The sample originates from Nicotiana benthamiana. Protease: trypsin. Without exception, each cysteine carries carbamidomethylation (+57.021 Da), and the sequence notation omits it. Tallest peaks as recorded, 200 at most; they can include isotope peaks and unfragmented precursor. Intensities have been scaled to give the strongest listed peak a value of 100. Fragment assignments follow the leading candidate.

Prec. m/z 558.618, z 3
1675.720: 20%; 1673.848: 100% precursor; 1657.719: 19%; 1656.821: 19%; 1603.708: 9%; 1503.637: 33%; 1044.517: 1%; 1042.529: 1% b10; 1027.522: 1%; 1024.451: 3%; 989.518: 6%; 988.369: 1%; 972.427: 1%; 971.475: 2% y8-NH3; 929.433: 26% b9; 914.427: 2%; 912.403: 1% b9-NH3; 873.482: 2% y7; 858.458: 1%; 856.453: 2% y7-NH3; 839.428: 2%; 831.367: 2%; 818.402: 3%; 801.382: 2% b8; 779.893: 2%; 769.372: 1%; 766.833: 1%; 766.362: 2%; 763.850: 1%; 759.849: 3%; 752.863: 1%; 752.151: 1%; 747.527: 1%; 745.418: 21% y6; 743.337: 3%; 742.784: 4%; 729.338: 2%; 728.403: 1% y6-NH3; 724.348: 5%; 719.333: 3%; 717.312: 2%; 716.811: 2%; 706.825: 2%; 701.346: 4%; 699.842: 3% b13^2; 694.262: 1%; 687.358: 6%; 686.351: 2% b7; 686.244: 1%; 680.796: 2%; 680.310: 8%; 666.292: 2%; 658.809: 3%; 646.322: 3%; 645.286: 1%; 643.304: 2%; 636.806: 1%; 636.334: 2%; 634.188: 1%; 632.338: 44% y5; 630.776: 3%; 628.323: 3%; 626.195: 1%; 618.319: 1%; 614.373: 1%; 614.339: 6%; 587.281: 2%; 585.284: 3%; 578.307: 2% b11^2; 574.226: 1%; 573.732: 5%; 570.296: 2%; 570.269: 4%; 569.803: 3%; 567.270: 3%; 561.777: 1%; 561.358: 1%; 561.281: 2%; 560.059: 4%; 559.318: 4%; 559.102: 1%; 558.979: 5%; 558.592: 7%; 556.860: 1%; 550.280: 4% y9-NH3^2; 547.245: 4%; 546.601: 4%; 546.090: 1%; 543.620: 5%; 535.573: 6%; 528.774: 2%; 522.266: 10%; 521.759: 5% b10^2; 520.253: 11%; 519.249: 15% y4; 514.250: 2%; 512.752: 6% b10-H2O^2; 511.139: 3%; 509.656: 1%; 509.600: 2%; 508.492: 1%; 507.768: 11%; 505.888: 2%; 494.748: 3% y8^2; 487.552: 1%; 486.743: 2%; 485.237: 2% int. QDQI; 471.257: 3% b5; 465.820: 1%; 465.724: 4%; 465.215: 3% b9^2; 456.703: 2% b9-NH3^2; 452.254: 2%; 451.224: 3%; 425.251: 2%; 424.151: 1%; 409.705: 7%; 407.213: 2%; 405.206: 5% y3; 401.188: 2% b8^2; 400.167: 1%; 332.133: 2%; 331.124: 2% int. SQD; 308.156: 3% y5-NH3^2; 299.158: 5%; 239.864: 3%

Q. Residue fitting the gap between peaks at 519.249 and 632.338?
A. The gap amounts to 113.089; the matching residue is leucine or isoleucine (L/I) at residue mass 113.084.

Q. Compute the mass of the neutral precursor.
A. 1672.832 Da, from (m/z − 1.00728) × 3.

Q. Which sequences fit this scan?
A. VKDGASQDQILNETR
Estimated confidence: 99%
Other contenders: none close

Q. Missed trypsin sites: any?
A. 1; cleavage was missed after K2.

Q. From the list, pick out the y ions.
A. y3, y4, y5, y6, y7 and y8.

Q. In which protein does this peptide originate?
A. Protein TPLATE (LOC104210648, A0A1U7V6N6, Nicotiana sylvestris), residues 547 to 561 (shared; other genes: 2).